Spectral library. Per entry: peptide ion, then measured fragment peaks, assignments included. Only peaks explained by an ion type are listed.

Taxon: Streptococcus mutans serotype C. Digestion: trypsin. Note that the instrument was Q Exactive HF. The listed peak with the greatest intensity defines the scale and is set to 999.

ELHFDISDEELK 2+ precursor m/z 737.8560
102.055	123 "a1",
110.072	999 "immonium H",
129.102	407 "y1-H2O",
130.086	228 "y1-NH3",
147.113	453 "y1",
215.139	206 "a2",
257.139	159 "internal HF-CO",
260.196	415 "y2",
285.135	199 "internal HF",
362.182	439 "b3-H2O",
371.228	116 "y3-H2O",
380.192	666 "b3",
389.239	83 "y3",
400.163	127 "internal HFD",
518.282	196 "y4",
616.793	440 "y10++",
624.275	250 "b5-H2O",
642.286	147 "b5",
720.341	244 "y6",
728.853	122 "prec-H2O++",
755.371	92 "b6",
833.424	231 "y7",
939.419	105 "b8-H2O",
948.451	475 "y8",
1068.455	99 "b9-H2O",
1086.470	201 "b9",
1095.520	759 "y9",
1197.499	89 "b10-H2O",
1215.507	177 "b10",
1232.572	122 "y10"
Chance of being right: 0.99

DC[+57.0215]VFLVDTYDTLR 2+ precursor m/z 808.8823
120.081	241 "immonium F",
136.075	73 "immonium Y",
175.119	239 "y1",
247.145	66 "internal VF",
248.069	133 "a2",
276.065	999 "b2",
375.133	673 "b3",
389.251	215 "y3",
522.202	115 "b4",
768.386	605 "y6",
883.412	865 "y7",
982.480	847 "y8",
1095.570	649 "y9",
1242.634	932 "y10",
1341.694	106 "y11"
Chance of being right: 0.99

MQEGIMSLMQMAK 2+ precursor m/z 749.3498
104.053	999 "immonium M",
129.102	168 "y1-H2O",
130.086	85 "y1-NH3",
147.113	154 "y1",
201.124	121 "y2-NH3",
218.150	130 "y2",
243.079	322 "b2-NH3",
258.107	154 "internal QE",
260.105	806 "b2",
300.156	104 "internal EGI",
315.130	92 "internal QEG",
332.164	103 "y3-NH3",
349.190	219 "y3",
389.145	160 "b3",
391.147	84 "internal MQM",
429.143	73 "b4-NH3",
446.170	145 "b4",
460.221	200 "y4-NH3",
477.249	191 "y4",
591.262	110 "y5-NH3",
608.288	334 "y5",
721.369	185 "y6",
808.405	444 "y7",
939.445	721 "y8",
1052.536	79 "y9",
1109.549	364 "y10",
1238.587	444 "y11"
Chance of being right: 0.99